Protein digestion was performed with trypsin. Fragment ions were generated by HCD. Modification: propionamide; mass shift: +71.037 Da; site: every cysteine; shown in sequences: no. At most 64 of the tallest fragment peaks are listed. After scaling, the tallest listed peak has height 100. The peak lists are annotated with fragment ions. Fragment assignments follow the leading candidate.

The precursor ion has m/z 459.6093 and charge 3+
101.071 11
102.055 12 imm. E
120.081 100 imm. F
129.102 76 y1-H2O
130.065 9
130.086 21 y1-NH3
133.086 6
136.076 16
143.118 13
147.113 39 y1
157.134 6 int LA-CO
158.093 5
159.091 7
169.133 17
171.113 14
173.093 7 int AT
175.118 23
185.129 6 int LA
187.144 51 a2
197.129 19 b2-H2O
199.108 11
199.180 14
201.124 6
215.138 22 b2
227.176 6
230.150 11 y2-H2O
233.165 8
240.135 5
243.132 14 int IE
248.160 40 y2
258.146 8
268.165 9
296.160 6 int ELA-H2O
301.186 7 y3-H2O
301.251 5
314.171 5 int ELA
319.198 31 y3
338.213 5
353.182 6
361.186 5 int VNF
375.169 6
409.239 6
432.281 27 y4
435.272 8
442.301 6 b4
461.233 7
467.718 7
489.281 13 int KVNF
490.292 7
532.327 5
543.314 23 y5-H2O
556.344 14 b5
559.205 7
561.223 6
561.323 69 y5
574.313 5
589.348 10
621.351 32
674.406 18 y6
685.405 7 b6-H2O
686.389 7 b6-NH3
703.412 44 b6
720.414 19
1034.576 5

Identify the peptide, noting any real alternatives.
TLKVNFIELATK 99%